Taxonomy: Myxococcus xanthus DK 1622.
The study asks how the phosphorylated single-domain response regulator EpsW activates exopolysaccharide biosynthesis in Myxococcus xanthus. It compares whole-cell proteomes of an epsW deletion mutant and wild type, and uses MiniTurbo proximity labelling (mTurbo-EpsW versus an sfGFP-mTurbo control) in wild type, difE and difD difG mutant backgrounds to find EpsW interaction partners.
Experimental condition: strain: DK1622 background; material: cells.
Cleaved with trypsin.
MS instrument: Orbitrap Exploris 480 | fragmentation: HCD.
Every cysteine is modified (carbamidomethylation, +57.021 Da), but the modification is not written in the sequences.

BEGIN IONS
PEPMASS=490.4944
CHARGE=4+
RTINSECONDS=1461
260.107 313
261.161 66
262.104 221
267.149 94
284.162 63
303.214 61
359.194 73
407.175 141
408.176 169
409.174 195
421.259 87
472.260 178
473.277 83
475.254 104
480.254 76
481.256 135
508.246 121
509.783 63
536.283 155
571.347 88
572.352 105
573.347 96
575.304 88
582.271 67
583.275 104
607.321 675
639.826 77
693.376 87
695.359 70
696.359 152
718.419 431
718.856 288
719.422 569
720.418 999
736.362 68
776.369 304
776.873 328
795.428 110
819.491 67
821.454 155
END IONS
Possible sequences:
  LFFDGTEMTEKDLEKR: very likely
Modifications: none
Formula: C86H135N21O29S
Theoretical neutral mass: 1957.9455 Da
Mass error: +1.5 ppm
Backbone bonds with an ion: 7 of 15
Protein: Transport energizing protein, ExbD/TolR family (MXAN_6484, Q1CYB7)
Position in protein: 71-86
Taxon: Myxococcus xanthus
Measured neutral mass: 1957.948 Da
Order not fixed by the main ion series: L1-F2, G5-T6, T9-E14, K15-R16
Peak identities: 303.21 is y2; 509.78 is y8++; 575.30 is y9++; 639.83 is y10++; 718.86 is y12++; 776.37 is y13++; 261.16 is b2; 776.87 is y13++ 13C
Likely also present: CVFVIDPK [z=2] - 260.11 is b2; 359.19 is y3; 407.18 is b3; 571.35 is y5; 718.42 is y6